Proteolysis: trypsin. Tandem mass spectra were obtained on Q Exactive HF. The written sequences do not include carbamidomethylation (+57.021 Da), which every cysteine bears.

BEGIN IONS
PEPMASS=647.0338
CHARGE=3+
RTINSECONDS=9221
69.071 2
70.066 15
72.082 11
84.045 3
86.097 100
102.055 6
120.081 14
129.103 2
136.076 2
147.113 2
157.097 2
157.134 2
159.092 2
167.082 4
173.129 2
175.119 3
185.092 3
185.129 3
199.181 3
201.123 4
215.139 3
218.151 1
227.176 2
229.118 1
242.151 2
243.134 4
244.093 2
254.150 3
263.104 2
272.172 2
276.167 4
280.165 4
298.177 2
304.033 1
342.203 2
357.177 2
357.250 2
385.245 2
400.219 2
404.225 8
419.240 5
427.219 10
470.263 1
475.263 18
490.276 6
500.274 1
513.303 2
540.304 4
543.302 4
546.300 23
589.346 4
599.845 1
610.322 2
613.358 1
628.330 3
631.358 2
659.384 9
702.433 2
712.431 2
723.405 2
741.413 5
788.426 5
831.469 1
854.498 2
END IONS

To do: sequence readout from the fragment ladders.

Precursor m/z 647.0338 at 3+ works out to 1938.080 Da neutral mass.

y series, read from the C-terminus, beginning at water plus a proton (19.018):
y1 175.119: +156.101 = R
y2 276.167: +101.048 = T
y3 404.225: +128.058 = Q
y4 475.263: +71.038 = A
y5 546.300: +71.037 = A
y6 659.384: +113.084 = L/I
y7 788.426: +129.042 = E
What is left from the last y ion to MH+: 1150.66 = an unassigned stretch

Here is the b series, read from the N-terminus and starting from a proton (1.007):
b2 201.123: +200.116 = a gap, perhaps L/I + S, or T + V
b4 385.245: +184.122 = a gap, perhaps A + L/I
b5 513.303: +128.058 = Q
b6 628.330: +115.027 = D
b7 741.413: +113.083 = L/I
b8 854.498: +113.085 = L/I

Between the cleavages of b 854.498 and y 788.426, by the precursor mass: 297.17 = an unassigned stretch

What the steps support is <gap 200.116><gap 184.122>QDLL<gap 297.17>ELAAQTR; they leave the rest open. I and L are not distinguished.

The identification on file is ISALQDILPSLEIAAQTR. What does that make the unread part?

200.116 Da is IS, whose residues add up to 200.116.
184.122 Da is AL, whose residues add up to 184.121.
297.17 Da is PSL, whose residues add up to 297.169.
Calculated mass 1938.079 Da; observed 1938.080 Da.

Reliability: very strong
Labelled peaks:
immonium P 70.066
immonium E-H2O 84.045
immonium L/I 86.097
immonium E 102.055
int(PS-CO) 157.097
int(AL-CO) 157.134
int(PS-H2O) 167.082
a2 173.129
y1 175.119
int(PS) 185.092
int(AL) 185.129
int(IL-CO) 199.181
b2 201.123
int(LE-CO) 215.139
int(IL) 227.176
int(DI) 229.118
int(LQ) 242.151
int(LE) 243.134
int(QD) 244.093
b3-H2O 254.150
y2 276.167
int(LPS-H2O) 280.165
int(LPS) 298.177
int(DIL) 342.203
int(LQD) 357.177
a4 357.250
b4 385.245
int(SALQ) 400.219
y3 404.225
int(PSLE) 427.219
int(LQDI) 470.263
y4 475.263
b5 513.303
int(PSLEI) 540.304
y10++ 543.302
y5 546.300
y11++ 599.845
b6-H2O 610.322
b6 628.330
y6 659.384
b7-H2O 723.405
b7 741.413
y7 788.426
b8 854.498